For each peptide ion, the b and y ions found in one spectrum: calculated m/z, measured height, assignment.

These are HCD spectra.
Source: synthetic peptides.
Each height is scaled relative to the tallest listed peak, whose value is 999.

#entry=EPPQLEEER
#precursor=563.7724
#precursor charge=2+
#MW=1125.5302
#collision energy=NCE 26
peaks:
(175.119 41) <y1>
(227.103 42) <b2>
(304.162 98) <y2>
(433.204 204) <y3>
(450.725 999) <y7^2>
(452.214 6) <b4>
(499.251 146) <y8^2>
(562.247 384) <y4>
(565.298 6) <b5>
(675.331 330) <y5>
(694.341 3) <b6>
(803.389 87) <y6>
(823.383 2) <b7>
(900.442 541) <y7>
//

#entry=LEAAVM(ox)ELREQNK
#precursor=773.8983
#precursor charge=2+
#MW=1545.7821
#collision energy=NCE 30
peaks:
(147.113 102) <y1>
(243.134 848) <b2>
(261.156 178) <y2>
(314.171 821) <b3>
(385.208 626) <b4>
(617.316 197) <y10^2>
(652.835 999) <y11^2>
(674.358 138) <y5>
(717.356 458) <y12^2>
(916.485 377) <y7>
(1063.520 781) <y8>
(1158.582 101) <b10>
(1162.589 388) <y9>
(1233.626 137) <y10>
(1286.641 249) <b11>
(1304.663 247) <y11>
//

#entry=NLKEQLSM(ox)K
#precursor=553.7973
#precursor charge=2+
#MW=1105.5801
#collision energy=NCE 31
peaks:
(147.113 183) <y1>
(228.134 341) <b2>
(294.148 216) <y2>
(356.229 29) <b3>
(381.180 276) <y3>
(440.234 794) <y7^2>
(485.272 154) <b4>
(494.264 185) <y4>
(496.776 339) <y8^2>
(613.330 84) <b5>
(622.323 195) <y5>
(726.414 99) <b6>
(751.365 832) <y6>
(813.446 56) <b7>
(879.460 999) <y7>
(960.482 29) <b8>
(992.544 26) <y8>
//

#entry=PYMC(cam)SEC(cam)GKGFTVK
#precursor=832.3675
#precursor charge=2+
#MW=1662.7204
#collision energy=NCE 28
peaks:
(147.113 203) <y1>
(246.181 174) <y2>
(261.123 999) <b2>
(347.229 206) <y3>
(392.164 297) <b3>
(494.297 56) <y4>
(551.319 316) <y5>
(552.195 173) <b4>
(636.789 241) <y11^2>
(639.227 48) <b5>
(679.414 76) <y6>
(702.309 891) <y12^2>
(709.781 105) <b12^2>
(736.435 198) <y7>
(759.315 109) <b13^2>
(768.269 88) <b6>
(783.841 594) <y13^2>
(896.466 262) <y8>
(928.300 90) <b7>
(985.321 43) <b8>
(1025.508 179) <y9>
(1112.541 483) <y10>
(1170.438 52) <b10>
(1272.571 604) <y11>
(1317.506 127) <b11>
(1403.612 534) <y12>
(1418.554 82) <b12>
(1517.622 31) <b13>
(1566.675 137) <y13>
//

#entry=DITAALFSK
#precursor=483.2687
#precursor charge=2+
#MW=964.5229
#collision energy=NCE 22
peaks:
(147.113 10) <y1>
(229.118 384) <b2>
(234.145 28) <y2>
(318.689 1) <y6^2>
(330.166 87) <b3>
(369.213 118) <y7^2>
(381.213 48) <y3>
(401.203 16) <b4>
(425.755 10) <y8^2>
(472.240 20) <b5>
(494.297 53) <y4>
(565.334 143) <y5>
(585.324 7) <b6>
(636.372 211) <y6>
(732.393 3) <b7>
(737.419 999) <y7>
(819.425 2) <b8>
//

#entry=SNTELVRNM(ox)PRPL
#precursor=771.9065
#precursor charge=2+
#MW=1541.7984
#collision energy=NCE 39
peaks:
(202.082 661) <b2>
(229.155 999) <y2>
(303.130 341) <b3>
(385.256 34) <y3>
(432.173 294) <b4>
(482.309 526) <y4>
(545.257 121) <b5>
(629.344 45) <y5>
(644.325 52) <b6>
(657.833 56) <b11^2>
(743.387 67) <y6>
(800.426 167) <b7>
(914.469 148) <b8>
(1061.504 47) <b9>
//

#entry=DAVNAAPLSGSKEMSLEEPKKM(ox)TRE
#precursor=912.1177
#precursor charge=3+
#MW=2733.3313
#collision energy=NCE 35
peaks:
(148.060 61) <y1>
(187.071 705) <b2>
(286.140 423) <b3>
(304.162 114) <y2>
(400.183 346) <b4>
(405.209 153) <y3>
(453.247 126) <y7^2>
(471.220 727) <b5>
(542.257 152) <b6>
(552.245 163) <y4>
(680.340 157) <y5>
(682.348 145) <y11^2>
(747.868 71) <y12^2>
(808.435 59) <y6>
(876.437 101) <y14^2>
(905.487 503) <y7>
(919.953 65) <y15^2>
(948.464 196) <y16^2>
(991.980 287) <y17^2>
(1034.530 182) <y8>
(1048.522 184) <y18^2>
(1097.048 999) <y19^2>
(1132.567 321) <y20^2>
(1163.573 166) <y9>
(1168.085 90) <y21^2>
(1225.107 76) <y22^2>
//

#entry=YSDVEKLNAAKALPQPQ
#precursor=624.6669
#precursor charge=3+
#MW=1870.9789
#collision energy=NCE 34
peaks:
(147.076 272) <y1>
(244.129 999) <y2>
(251.103 57) <b2>
(366.130 112) <b3>
(372.188 3) <y3>
(465.198 26) <b4>
(469.241 26) <y4>
(510.753 2) <b9^2>
(582.325 6) <y5>
(594.241 27) <b5>
(610.320 16) <b11^2>
(645.838 50) <b12^2>
(653.362 4) <y6>
(702.380 27) <b13^2>
(722.336 11) <b6>
(750.906 6) <b14^2>
(781.457 5) <y7>
(814.936 8) <b15^2>
(835.420 28) <b7>
(852.494 7) <y8>
(923.531 7) <y9>
(949.463 15) <b8>
(1020.500 15) <b9>
(1037.574 6) <y10>
(1091.537 31) <b10>
(1150.658 5) <y11>
(1219.632 4) <b11>
(1290.669 7) <b12>
(1403.753 19) <b13>
//

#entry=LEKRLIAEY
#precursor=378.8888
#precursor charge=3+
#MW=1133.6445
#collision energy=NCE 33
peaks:
(182.081 999) <y1>
(243.134 213) <b2>
(320.711 51) <b5^2>
(371.229 54) <b3>
(377.253 69) <b6^2>
(412.771 57) <b7^2>
(527.330 216) <b4>
(640.414 274) <b5>
(753.498 121) <b6>
(824.535 117) <b7>
//

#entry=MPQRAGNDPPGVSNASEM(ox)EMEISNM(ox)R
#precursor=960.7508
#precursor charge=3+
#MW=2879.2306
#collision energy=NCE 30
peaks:
(175.119 49) <y1>
(322.154 24) <y2>
(357.159 7) <b3>
(435.698 34) <b8^2>
(436.197 80) <y3>
(484.224 31) <b9^2>
(513.260 37) <b4>
(523.229 292) <y4>
(532.751 17) <b10^2>
(561.261 86) <b11^2>
(584.297 24) <b5>
(586.741 8) <y9^2>
(610.796 53) <b12^2>
(636.313 151) <y5>
(641.319 10) <b6>
(651.262 6) <y10^2>
(654.312 11) <b13^2>
(711.333 29) <b14^2>
(746.852 50) <b15^2>
(755.362 70) <b7>
(765.356 142) <y6>
(790.368 27) <b16^2>
(854.889 18) <b17^2>
(870.389 999) <b8>
(896.396 141) <y7>
(928.407 34) <b18^2>
(957.406 30) <y17^2>
(967.441 71) <b9>
(992.928 9) <b19^2>
(1005.932 118) <y18^2>
(1025.439 81) <y8>
(1064.494 9) <b10>
(1121.516 32) <b11>
(1172.474 55) <y9>
(1220.584 76) <b12>
(1301.517 28) <y10>
(1307.616 19) <b13>
(1326.576 21) <y24^2>
(1388.549 56) <y11>
(1421.659 9) <b14>
(1459.586 9) <y12>
(1492.696 21) <b15>
(1660.661 8) <y14>
//

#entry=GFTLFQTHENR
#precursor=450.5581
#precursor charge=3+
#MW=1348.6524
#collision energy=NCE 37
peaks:
(175.119 254) <y1>
(205.097 278) <b2>
(278.135 257) <y4^2>
(289.162 541) <y2>
(306.145 98) <b3>
(328.659 143) <y5^2>
(392.688 49) <y6^2>
(418.204 448) <y3>
(466.223 265) <y7^2>
(522.765 37) <y8^2>
(555.263 634) <y4>
(573.289 10) <y9^2>
(656.311 999) <y5>
(784.370 438) <y6>
(931.438 394) <y7>
(1044.522 17) <y8>
(1061.505 7) <b9>
//

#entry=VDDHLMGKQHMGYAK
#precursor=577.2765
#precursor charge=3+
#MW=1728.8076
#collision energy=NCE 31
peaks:
(147.113 999) <y1>
(215.103 185) <b2>
(218.150 495) <y2>
(353.671 384) <y6^2>
(438.235 531) <y4>
(467.188 587) <b4>
(510.258 473) <y9^2>
(569.275 792) <y5>
(575.778 999) <y10^2>
(580.273 781) <b5>
(632.320 715) <y11^2>
(700.850 486) <y12^2>
(706.334 717) <y6>
(711.313 210) <b6>
(756.840 403) <b13^2>
(758.363 419) <y13^2>
(768.334 165) <b7>
(792.358 534) <b14^2>
(815.877 582) <y14^2>
(834.393 187) <y7>
(896.429 220) <b8>
(1019.509 215) <y9>
(1150.550 164) <y10>
//

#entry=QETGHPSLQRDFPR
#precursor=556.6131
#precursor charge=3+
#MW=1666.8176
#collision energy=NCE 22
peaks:
(175.119 25) <y1>
(258.108 178) <b2>
(359.156 35) <b3>
(419.240 138) <y3>
(534.267 53) <y4>
(553.237 70) <b5>
(558.301 999) <y9^2>
(567.786 25) <b10^2>
(625.300 91) <b11^2>
(626.831 98) <y10^2>
(655.342 245) <y11^2>
(705.865 983) <y12^2>
(770.387 281) <y13^2>
//